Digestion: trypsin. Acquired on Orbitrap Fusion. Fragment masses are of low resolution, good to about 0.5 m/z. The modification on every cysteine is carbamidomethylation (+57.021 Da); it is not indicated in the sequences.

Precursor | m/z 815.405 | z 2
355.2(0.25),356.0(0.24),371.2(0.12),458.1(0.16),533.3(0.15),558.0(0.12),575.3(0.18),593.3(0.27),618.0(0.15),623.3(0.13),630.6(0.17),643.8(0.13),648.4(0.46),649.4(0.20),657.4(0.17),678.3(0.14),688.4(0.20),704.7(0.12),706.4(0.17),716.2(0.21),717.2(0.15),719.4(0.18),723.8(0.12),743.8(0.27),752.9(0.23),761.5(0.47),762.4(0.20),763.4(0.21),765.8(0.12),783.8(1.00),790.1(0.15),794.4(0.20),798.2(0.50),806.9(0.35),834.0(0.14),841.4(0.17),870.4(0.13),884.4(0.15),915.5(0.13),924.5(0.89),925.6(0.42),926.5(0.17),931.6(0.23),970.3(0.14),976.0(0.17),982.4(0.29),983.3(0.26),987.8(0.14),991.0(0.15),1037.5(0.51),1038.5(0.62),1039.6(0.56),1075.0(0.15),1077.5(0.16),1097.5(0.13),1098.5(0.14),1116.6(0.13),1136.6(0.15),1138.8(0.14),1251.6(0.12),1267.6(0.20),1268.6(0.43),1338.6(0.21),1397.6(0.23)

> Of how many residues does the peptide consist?
Residue count: 15.

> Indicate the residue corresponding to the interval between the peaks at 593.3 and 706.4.
gap=113.1; residue=leucine or isoleucine (L/I); residue mass=113.1

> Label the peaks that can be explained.
m/z 533.3: y5+
m/z 575.3: b6-H2O+
m/z 593.3: b6+
m/z 648.4: y6+
m/z 649.4: y6+ isotope
m/z 688.4: b7-H2O+
m/z 706.4: b7+
m/z 761.5: y7+
m/z 762.4: y7+ isotope
m/z 924.5: y8+
m/z 925.6: y8+ isotope
m/z 982.4: b9+
m/z 1037.5: y9+
m/z 1097.5: b10+
m/z 1136.6: y10+
m/z 1251.6: y11+
m/z 1267.6: b12+
m/z 1338.6: y12+

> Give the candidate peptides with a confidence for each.
SGFSDVLYLDAVESK [0.99]

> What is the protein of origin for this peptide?
Branched-chain-amino-acid aminotransferase (KP509_24G004000, A0A8T2RS54), residues 277 to 291.

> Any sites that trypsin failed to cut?
The peptide contains none.

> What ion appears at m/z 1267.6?
Peak at m/z 1267.6, assigned b12+: the first 12 residues (SGFSDVLYLDAV), charge 1+.